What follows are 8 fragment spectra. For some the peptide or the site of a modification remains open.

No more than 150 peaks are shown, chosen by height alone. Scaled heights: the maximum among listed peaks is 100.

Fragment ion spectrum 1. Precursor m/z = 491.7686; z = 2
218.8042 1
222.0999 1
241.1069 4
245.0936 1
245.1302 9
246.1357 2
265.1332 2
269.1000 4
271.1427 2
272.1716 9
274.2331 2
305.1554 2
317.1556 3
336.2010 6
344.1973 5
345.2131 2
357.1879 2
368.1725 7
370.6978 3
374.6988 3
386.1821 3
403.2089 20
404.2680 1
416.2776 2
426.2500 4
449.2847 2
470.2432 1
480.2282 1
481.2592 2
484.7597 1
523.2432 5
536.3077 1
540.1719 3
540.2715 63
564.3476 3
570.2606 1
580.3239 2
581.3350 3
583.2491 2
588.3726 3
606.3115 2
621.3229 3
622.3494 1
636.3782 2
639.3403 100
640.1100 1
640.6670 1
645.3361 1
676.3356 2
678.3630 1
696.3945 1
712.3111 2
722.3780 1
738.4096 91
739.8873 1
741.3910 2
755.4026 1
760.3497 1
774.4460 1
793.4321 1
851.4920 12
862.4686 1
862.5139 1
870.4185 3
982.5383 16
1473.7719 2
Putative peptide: MLVVHMPR
Probability correct: 0.99
Chemical formula: C43H75N13O9S2; Error: -2.6 ppm; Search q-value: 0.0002; Observed mass: 981.523 Da; Order not shown by the fragments: P7-R8
Marked peaks:
  245.13 b2
  246.14 b2 M+1
  272.17 y2
  336.20 VVH internal
  344.20 b3
  368.17 VHM internal
  386.18 y3-NH3
  403.21 y3
  426.25 y7++
  449.28 LVVH internal
  523.24 y4-NH3
  540.27 y4
  580.32 b5
  639.34 y5
  738.41 y6
  851.49 y7
  982.54 precursor

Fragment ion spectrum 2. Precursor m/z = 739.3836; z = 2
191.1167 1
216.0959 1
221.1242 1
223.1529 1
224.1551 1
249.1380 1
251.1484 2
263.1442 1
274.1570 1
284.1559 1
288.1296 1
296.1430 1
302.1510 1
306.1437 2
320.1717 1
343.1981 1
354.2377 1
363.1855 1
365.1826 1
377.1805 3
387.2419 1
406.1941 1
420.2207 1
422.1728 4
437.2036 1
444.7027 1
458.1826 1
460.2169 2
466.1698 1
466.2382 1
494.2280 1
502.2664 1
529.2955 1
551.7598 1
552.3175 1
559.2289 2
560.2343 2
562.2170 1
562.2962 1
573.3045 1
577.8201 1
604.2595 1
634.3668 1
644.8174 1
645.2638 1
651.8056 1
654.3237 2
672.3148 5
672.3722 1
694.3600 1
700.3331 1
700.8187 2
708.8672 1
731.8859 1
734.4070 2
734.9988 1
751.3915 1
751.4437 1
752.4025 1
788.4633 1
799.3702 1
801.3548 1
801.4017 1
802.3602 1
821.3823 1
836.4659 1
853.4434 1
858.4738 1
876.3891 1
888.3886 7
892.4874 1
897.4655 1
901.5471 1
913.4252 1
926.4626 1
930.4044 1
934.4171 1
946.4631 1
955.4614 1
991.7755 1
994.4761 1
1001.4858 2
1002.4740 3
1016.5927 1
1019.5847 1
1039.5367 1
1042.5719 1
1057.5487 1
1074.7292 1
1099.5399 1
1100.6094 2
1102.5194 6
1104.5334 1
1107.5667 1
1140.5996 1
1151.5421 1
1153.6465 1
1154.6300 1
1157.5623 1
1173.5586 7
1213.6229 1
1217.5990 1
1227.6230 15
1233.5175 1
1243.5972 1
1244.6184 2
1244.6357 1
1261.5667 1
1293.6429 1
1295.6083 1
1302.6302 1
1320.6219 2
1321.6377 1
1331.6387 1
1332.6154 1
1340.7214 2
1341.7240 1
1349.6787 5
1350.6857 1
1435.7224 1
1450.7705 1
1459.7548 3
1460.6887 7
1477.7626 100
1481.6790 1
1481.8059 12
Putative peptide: HISTLNIQLSDSK + a sodium ion in place of a proton (+21.982 Da) (site open)
Probability correct: 0.40
Observed mass: 1476.753 Da
Marked peaks:
  223.15 a2
  251.15 b2
  320.17 b3-H2O
  458.18 y4
  552.32 b5
  562.30 y10-NH3++
  926.46 y8
  1039.54 y9
  1140.60 y10
  1227.62 y11
  1244.62 b11
  1331.64 b12
  1340.72 y12
  1341.72 y12 M+1
  1477.76 precursor

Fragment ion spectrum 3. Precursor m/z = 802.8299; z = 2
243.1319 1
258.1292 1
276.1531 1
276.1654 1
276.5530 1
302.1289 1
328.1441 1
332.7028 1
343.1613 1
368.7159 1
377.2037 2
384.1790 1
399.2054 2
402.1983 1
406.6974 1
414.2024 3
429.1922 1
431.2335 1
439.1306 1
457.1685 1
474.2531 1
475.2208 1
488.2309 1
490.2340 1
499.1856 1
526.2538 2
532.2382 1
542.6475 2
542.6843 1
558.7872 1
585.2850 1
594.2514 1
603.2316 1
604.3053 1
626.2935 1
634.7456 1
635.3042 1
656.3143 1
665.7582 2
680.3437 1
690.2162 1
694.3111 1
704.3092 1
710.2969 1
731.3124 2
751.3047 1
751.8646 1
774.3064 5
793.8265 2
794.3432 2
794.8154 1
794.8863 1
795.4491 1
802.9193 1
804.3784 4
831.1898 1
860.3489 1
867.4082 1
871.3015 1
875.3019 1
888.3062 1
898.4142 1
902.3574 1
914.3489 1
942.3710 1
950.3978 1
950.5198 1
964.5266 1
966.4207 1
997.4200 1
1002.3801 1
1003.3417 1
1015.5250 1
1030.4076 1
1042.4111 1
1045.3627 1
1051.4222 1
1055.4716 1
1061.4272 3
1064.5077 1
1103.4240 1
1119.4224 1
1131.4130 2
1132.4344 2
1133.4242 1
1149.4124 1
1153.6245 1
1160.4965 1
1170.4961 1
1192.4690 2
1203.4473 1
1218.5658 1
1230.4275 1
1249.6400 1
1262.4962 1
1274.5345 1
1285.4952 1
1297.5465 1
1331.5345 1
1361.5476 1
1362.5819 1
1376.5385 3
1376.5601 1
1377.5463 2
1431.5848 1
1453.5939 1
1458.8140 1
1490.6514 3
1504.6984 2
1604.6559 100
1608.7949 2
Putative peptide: DINAYNC(cam)EEPTEK plus a sodium ion in place of a proton (+21.982 Da), site not determined
Probability correct: 0.40
Observed mass: 1603.645 Da
Marked peaks:
  276.15 y2
  343.16 b3
  377.20 y3
  414.20 b4
  474.25 y4
  585.29 y5-H2O
  793.83 precursor-H2O++
  914.35 y7
  1131.41 b9
  1262.50 y10
  1376.54 y11
  1377.55 y11 M+1
  1604.66 precursor

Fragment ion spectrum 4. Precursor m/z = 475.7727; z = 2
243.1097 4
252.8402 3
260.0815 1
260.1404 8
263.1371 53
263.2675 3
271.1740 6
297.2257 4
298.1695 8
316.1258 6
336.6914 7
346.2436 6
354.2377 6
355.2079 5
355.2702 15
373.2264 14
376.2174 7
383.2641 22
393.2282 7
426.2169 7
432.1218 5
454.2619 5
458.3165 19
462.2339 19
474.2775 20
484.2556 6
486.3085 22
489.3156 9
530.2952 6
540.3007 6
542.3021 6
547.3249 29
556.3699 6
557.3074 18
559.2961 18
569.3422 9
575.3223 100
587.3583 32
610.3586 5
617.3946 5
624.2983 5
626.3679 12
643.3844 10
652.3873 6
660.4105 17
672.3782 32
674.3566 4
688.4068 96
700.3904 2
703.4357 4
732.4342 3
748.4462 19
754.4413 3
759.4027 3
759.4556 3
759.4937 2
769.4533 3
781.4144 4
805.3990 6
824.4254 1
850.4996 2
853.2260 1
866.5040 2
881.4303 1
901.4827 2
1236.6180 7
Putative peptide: TTMKIIPF
Probability correct: 0.99
Chemical formula: C45H75N9O11S; Error: +0.2 ppm; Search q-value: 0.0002; Observed mass: 949.531 Da; Order not shown by the fragments: none
Marked peaks:
  260.14 MK internal
  263.14 y2
  316.13 b3-H2O
  355.27 KII internal
  373.23 MKI internal
  376.22 y3
  393.23 b7++
  462.23 b4
  486.31 MKII internal
  489.32 y4
  547.32 a5
  557.31 b5-H2O
  575.32 b5
  617.39 y5
  660.41 a6
  688.41 b6
  748.45 y6

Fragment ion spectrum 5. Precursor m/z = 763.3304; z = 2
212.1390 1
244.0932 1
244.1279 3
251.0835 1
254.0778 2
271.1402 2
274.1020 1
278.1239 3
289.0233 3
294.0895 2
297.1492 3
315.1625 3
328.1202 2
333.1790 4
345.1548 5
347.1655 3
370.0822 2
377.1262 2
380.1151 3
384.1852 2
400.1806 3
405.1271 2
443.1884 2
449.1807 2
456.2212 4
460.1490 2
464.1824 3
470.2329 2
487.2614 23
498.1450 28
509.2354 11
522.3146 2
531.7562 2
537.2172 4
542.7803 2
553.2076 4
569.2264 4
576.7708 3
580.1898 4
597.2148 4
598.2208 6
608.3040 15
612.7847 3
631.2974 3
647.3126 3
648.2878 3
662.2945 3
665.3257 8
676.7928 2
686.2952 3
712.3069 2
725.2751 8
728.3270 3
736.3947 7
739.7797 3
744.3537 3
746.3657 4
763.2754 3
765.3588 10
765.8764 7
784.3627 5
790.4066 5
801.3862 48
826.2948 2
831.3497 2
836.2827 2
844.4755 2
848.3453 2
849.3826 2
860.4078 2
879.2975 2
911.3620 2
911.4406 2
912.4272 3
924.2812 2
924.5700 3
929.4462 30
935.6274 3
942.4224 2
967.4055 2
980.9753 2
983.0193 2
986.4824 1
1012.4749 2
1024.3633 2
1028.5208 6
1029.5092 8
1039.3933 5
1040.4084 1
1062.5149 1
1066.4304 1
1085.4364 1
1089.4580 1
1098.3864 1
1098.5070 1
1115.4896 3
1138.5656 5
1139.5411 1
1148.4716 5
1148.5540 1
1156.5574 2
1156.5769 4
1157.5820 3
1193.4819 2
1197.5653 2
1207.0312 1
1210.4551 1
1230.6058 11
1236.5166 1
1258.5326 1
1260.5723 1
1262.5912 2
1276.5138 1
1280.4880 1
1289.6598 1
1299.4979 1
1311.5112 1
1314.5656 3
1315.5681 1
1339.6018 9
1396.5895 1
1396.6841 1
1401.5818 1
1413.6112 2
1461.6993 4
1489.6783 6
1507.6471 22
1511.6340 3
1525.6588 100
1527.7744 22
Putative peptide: C(cys)FQVQGQEPQSR
Probability correct: 0.85
Chemical formula: C61H96N20O22S2; Error: +0.9 ppm; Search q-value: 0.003; Observed mass: 1524.646 Da; Order not shown by the fragments: C1-F2, Q7-E8, P9-R12
Marked peaks:
  370.08 b2
  443.19 QGQE internal
  456.22 y8-H2O++
  470.23 y4-NH3
  487.26 y4
  498.15 b3
  580.19 b4-NH3
  597.21 b4
  725.28 b5
  744.35 y6
  784.36 y7-NH3
  801.39 y7
  911.44 y8-H2O
  912.43 y8-NH3
  929.45 y8
  1028.52 y9
  1039.39 b8
  1138.57 y10-H2O
  1139.54 y10-NH3
  1156.58 y10
  1157.58 y10 M+1
  1525.66 precursor

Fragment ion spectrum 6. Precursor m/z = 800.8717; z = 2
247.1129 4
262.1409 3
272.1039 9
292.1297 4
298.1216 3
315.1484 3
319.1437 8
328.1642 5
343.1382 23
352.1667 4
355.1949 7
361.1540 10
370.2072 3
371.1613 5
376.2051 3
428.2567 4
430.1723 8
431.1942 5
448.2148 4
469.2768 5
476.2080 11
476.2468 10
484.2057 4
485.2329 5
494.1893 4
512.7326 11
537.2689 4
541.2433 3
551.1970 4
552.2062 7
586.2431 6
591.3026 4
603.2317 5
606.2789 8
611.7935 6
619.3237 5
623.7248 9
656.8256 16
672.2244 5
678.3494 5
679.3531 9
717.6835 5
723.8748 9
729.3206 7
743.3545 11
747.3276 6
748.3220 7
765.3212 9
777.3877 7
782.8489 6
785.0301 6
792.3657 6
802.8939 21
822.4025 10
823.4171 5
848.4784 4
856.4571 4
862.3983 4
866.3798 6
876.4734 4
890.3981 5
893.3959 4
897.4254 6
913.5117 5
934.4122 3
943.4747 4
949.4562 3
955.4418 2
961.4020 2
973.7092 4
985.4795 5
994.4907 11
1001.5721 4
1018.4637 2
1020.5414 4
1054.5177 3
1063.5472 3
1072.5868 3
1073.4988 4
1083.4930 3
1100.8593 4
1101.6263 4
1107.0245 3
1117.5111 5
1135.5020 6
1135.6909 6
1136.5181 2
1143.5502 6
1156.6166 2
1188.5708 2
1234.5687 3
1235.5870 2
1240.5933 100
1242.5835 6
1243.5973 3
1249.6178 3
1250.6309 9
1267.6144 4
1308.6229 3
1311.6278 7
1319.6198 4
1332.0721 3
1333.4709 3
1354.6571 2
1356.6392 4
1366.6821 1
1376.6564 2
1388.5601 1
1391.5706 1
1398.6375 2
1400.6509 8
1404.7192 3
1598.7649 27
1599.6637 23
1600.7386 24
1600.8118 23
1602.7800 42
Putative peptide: MASAPASYGSTTTKPM
Probability correct: 0.99
Chemical formula: C67H109N17O24S2; Error: +1.0 ppm; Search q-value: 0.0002; Observed mass: 1599.729 Da; Order not shown by the fragments: M1-S3, A6-S7, G9-S10, T13-K14, P15-M16
Marked peaks:
  247.11 y2
  272.10 b3-H2O
  343.14 b4-H2O
  361.15 b4
  476.25 y4
  611.79 y12-H2O++
  678.35 y6
  792.37 precursor-NH3++
  822.40 y8
  985.48 y9
  1143.55 y11
  1240.59 y12
  1311.63 y13
  1600.74 precursor

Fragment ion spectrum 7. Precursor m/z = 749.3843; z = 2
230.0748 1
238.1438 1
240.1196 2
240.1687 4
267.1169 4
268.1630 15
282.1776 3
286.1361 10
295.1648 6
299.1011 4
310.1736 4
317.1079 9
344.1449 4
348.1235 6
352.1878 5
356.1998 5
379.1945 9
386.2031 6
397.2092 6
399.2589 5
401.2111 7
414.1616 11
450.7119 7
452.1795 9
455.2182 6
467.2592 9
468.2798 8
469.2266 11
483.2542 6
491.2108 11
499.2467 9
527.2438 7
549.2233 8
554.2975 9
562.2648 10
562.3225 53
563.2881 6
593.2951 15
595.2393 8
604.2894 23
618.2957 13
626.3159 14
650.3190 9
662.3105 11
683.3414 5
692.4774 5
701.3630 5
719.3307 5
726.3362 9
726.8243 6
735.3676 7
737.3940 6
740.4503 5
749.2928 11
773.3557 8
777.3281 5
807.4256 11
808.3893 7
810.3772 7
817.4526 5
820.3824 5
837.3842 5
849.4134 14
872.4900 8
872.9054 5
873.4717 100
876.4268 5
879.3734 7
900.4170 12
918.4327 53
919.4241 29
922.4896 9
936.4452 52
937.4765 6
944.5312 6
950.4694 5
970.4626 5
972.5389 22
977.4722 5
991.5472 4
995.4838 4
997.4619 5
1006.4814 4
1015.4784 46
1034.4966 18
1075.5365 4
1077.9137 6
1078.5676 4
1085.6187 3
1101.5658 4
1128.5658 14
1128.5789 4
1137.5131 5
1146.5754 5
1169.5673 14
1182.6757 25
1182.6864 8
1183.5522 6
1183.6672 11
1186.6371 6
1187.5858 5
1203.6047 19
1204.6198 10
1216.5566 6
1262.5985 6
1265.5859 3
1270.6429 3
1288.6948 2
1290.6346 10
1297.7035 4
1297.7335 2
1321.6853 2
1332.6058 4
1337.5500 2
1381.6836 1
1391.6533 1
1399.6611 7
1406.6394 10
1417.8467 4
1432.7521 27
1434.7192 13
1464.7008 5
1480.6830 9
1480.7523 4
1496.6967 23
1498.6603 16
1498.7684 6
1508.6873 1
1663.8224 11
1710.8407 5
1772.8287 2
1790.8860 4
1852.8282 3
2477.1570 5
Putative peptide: QVVSASYNSPIGLY
Probability correct: 0.85
Chemical formula: C68H104N16O22; Error: +2.0 ppm; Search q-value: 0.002; Observed mass: 1496.754 Da; Order not shown by the fragments: Q1-V2, V3-Y7, P10-I11, L13-Y14
Marked peaks:
  295.16 y2
  310.17 b3-NH3
  352.19 y3
  397.21 b4-NH3
  452.18 SYNS internal
  467.26 b5-H2O
  554.30 b6-H2O
  562.32 y5
  735.37 b7
  849.41 b8
  918.43 b9-H2O
  919.42 b9-NH3
  936.45 b9
  995.48 y9-H2O
  1015.48 b10-H2O
  1128.57 b11-H2O
  1146.58 b11
  1203.60 b12
  1270.64 y12

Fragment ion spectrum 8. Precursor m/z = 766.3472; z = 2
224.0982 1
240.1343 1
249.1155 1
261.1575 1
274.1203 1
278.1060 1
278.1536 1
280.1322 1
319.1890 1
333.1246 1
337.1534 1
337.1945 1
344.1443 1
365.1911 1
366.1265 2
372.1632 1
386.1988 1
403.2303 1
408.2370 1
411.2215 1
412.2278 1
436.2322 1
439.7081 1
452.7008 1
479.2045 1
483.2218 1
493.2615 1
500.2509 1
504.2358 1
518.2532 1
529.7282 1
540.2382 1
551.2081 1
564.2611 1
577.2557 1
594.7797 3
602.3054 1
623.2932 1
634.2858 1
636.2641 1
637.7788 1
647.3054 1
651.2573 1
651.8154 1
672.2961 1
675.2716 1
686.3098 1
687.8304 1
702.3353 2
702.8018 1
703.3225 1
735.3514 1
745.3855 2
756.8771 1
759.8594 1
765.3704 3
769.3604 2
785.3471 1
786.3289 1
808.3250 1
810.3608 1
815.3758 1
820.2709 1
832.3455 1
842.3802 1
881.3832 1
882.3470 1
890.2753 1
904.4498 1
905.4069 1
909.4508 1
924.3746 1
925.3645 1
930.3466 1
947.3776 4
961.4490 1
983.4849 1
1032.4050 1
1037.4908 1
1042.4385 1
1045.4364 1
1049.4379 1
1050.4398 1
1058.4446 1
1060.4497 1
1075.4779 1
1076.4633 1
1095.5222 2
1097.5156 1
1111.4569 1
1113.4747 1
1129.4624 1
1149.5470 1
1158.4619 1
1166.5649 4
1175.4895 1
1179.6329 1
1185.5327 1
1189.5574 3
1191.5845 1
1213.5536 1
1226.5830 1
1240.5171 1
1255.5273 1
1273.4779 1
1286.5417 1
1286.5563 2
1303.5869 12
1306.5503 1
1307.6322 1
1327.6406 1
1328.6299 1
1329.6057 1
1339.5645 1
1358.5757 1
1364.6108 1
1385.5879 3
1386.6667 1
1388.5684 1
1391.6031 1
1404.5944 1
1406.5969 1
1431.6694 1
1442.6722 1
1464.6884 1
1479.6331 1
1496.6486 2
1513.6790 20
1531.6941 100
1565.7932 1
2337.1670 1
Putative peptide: EVDLKDYEDQQK + a sodium ion in place of a proton (+21.982 Da) (site open)
Probability correct: 0.40
Observed mass: 1530.680 Da
Marked peaks:
  344.14 b3
  386.20 y3-NH3
  403.23 y3
  500.25 y4-H2O
  518.25 y4
  529.73 y8-NH3++
  594.78 y9++
  647.31 y5
  810.36 y6
  930.35 y7-NH3
  947.38 y7
  1058.44 y8-NH3
  1075.48 y8
  1111.46 b9-H2O
  1129.46 b9
  1240.52 b10-NH3
  1286.56 y10-NH3
  1303.59 y10
  1385.59 b11
  1531.69 precursor

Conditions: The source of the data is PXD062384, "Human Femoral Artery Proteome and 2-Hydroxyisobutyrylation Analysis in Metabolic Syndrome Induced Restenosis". Biological source: Homo sapiens. Proteins were digested with trypsin. The data come from timsTOF Pro. Note that fragments of known charge are reported as if singly charged.